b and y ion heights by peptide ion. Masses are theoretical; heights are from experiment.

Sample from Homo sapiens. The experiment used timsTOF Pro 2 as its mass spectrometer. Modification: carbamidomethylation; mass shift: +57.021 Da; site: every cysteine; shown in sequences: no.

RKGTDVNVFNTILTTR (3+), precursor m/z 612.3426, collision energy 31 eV
818.473|100 y(7)
490.298|90 y(4)
771.411|68 b(7)
704.430|63 y(6)
386.209|51 b(7)(2+)
603.382|49 y(5)
870.479|48 b(8)
965.541|47 y(8)
657.368|30 b(6)
566.299|26 b(10)(2+)
558.299|26 b(5)
616.823|26 b(11)(2+)
377.214|17 y(3)
435.743|16 b(8)(2+)
329.188|15 b(6)(2+)
1017.548|15 b(9)
279.653|14 b(5)(2+)
509.277|14 b(9)(2+)
639.364|13 y(11)(2+)
483.274|12 y(8)(2+)
443.272|11 b(4)
1064.610|10 y(9)
589.830|8 y(10)(2+)
673.365|8 b(12)(2+)
276.167|5 y(2)
1178.653|4 y(10)
1131.591|4 b(10)

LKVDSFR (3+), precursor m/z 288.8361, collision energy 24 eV
524.246|100 y(4)
409.219|70 y(3)
322.187|58 y(2)
623.315|32 y(5)
341.255|8 b(3)

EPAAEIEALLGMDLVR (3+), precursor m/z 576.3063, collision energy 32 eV
811.383|100 b(8)
803.444|67 y(7)
633.339|61 y(5)
740.346|59 b(7)
924.467|59 b(9)
317.173|31 y(5)(2+)
369.177|29 b(4)
387.271|28 y(3)
611.304|23 b(6)
502.298|21 y(4)
1094.573|18 b(11)
987.566|17 y(9)
498.219|17 b(5)
916.528|16 y(8)
1116.608|14 y(10)
1037.551|7 b(10)
690.360|5 y(6)

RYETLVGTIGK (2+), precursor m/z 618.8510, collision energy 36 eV
788.488|100 y(8)
663.346|79 b(5)
819.436|76 b(7)
320.172|75 b(2)
317.218|63 y(3)
475.287|55 y(5)
550.262|55 b(4)
687.440|53 y(7)
1033.568|51 b(9)
418.266|50 y(4)
449.214|43 b(3)
762.414|41 b(6)
1080.594|31 y(10)
574.356|28 y(6)
920.484|27 b(8)
1090.589|23 b(10)
917.530|14 y(9)

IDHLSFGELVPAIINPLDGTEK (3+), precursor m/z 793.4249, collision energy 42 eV
873.431|100 y(8)
899.426|90 b(8)
1111.578|54 b(10)
1267.689|49 y(12)
506.759|43 b(9)(2+)
434.225|40 y(4)
1012.510|39 b(9)
759.388|37 y(7)
634.348|36 y(12)(2+)
566.293|33 b(5)
986.515|33 y(9)
556.293|32 b(10)(2+)
479.261|32 b(4)
604.819|30 b(11)(2+)
550.303|30 y(10)(2+)
380.198|30 y(7)(2+)
450.217|27 b(8)(2+)
366.177|26 b(3)
662.336|25 y(6)
1170.636|24 y(11)
549.251|21 y(5)
683.882|21 y(13)(2+)
640.338|20 b(12)(2+)
276.155|19 y(2)
906.991|19 y(17)(2+)
713.362|18 b(6)
1099.599|18 y(10)
437.219|18 y(8)(2+)
753.422|17 b(14)(2+)
770.383|17 b(7)
1366.758|15 y(13)
1208.631|14 b(11)
1392.752|13 b(13)
1279.668|10 b(12)
1116.581|5 b(21)(2+)
357.184|2 b(6)(2+)

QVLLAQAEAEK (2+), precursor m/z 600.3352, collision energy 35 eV
476.235|100 y(4)
746.368|88 y(7)
341.218|71 b(3)
675.331|64 y(6)
347.193|62 y(3)
547.272|62 y(5)
859.452|55 y(8)
972.536|55 y(9)
1071.604|38 y(10)

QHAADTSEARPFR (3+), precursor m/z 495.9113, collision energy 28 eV
610.805|100 y(11)(2+)
210.124|83 y(3)(2+)
575.286|82 y(10)(2+)
539.767|39 y(9)(2+)
482.254|38 y(8)(2+)
646.378|33 y(5)
963.501|26 y(8)
431.730|21 y(7)(2+)

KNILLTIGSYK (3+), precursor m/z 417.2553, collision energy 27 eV
454.230|100 y(4)
668.361|75 y(6)
567.314|45 y(5)
469.313|38 b(4)
582.397|32 b(5)
397.208|31 y(3)
683.445|26 b(6)
356.229|26 b(3)
310.176|25 y(2)
781.445|18 y(7)
894.529|17 y(8)
504.310|16 y(9)(2+)

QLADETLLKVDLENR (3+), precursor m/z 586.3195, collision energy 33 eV
745.384|100 y(6)
531.289|77 y(4)
665.372|72 y(11)(2+)
722.886|52 y(12)(2+)
493.785|51 y(8)(2+)
758.404|49 y(13)(2+)
289.162|48 y(2)
658.304|45 b(6)
646.315|43 y(5)
550.327|39 y(9)(2+)
814.946|36 y(14)(2+)
873.479|32 y(7)
437.243|31 y(7)(2+)
771.388|29 b(7)
418.204|24 y(3)
600.851|24 y(10)(2+)
986.563|10 y(8)
884.472|4 b(8)

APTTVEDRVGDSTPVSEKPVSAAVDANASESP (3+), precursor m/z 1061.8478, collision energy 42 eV
1383.183|100 b(28)(2+)
1148.077|94 b(23)(2+)
675.294|87 y(7)
806.894|87 b(16)(2+)
763.378|64 b(15)(2+)
889.390|63 y(9)
871.416|61 b(17)(2+)
790.321|56 y(8)
665.318|55 b(13)(2+)
870.432|50 b(8)
604.257|50 y(6)
599.304|49 b(6)
1357.641|38 y(27)(2+)
1112.558|36 b(22)(2+)
1118.496|32 y(12)
1442.712|24 y(15)
419.177|18 y(4)